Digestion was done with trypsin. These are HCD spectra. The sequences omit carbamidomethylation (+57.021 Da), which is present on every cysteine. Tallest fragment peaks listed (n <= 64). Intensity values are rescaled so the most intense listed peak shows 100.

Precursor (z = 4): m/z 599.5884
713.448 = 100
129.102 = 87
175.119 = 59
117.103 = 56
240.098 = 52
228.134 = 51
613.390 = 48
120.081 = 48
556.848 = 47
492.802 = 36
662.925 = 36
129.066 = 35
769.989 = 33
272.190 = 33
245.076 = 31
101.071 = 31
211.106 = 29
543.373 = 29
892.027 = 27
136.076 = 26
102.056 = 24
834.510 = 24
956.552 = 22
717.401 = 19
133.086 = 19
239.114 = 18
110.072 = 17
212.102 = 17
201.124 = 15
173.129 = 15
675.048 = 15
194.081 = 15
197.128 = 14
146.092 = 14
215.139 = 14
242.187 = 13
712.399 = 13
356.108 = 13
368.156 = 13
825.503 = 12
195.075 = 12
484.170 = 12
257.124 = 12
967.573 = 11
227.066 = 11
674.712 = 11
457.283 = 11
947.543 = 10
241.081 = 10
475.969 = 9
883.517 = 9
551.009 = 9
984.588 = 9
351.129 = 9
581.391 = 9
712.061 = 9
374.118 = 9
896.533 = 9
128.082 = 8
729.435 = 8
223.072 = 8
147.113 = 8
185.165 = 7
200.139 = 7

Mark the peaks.
y1 +R (175.119), y4 +VLR (543.373), y4++ (272.190), y6 +AD (729.435), y8++ +AL (457.283), y9 +A (984.588), y9++ (492.802), y10++ +K (556.848), y11++ +L (613.390), y12++ +V (662.925), y13++ +T (713.448), y13+++ (475.969), y14++ +I (769.989), y15++ +E (834.510), y16++ +D (892.027), y17++ +E (956.552), b2 +VQ (228.134), y7-NH3 (825.503), y8-NH3 (896.533), y9-NH3 (967.573), y16-NH3++ (883.517), y17-H2O++ (947.543), b2-NH3 (211.106), a2 (200.139), int(TV-CO) (173.129), int(IT-H2O) (197.128), int(TV) (201.124), int(IT) (215.139), int(ED-H2O) (227.066), int(LK) (242.187), int(ED) (245.076), int(QQ) (257.124), int(EDE-H2O) (356.108), int(EDE) (374.118), immonium Q (101.071), immonium E (102.056)

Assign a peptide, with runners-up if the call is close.
VQQQEDEITVLKAALADVLRR
Reliability: secure

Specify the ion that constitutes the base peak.
m/z: 713.448 | Ion: y13++ | Description: the last 13 residues (TVLKAALADVLRR), charge 2+

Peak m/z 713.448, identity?
mz=713.448; ion=y13++; description=the last 13 residues (TVLKAALADVLRR), charge 2+

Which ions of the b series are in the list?
b2.